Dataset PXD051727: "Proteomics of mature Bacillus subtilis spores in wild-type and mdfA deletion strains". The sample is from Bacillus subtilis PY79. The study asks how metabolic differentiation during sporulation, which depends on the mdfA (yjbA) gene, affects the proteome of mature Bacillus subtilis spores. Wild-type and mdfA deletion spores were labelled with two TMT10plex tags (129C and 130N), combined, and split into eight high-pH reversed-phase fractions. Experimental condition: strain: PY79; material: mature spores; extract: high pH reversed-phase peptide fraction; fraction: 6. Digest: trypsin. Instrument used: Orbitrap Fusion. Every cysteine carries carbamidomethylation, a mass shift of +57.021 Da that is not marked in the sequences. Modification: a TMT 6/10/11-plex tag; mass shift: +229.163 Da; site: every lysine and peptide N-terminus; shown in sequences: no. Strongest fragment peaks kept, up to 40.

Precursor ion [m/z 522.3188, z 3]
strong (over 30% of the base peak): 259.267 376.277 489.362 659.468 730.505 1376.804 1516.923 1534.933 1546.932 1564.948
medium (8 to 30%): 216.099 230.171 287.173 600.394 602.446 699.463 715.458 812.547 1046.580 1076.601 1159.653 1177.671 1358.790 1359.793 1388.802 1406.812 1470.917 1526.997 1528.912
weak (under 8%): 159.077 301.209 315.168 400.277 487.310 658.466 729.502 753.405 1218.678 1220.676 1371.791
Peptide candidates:
  AVSLVLPELK and a calcium ion in place of two protons (+37.947 Da), position not fixed by the fragments: strong
Source protein: Glyceraldehyde-3-phosphate dehydrogenase 1 (gapA, P09124) | Organism: Bacillus subtilis
Annotated peaks:
whole tag: 230.171
b1+: 301.209
y1+: 376.277
b2+: 400.277
b3+: 487.310
y2+: 489.362
b4+: 600.394
b5+: 699.463
y4+: 753.405
b6+: 812.547
b8+: 1076.601
precursor+: 1564.948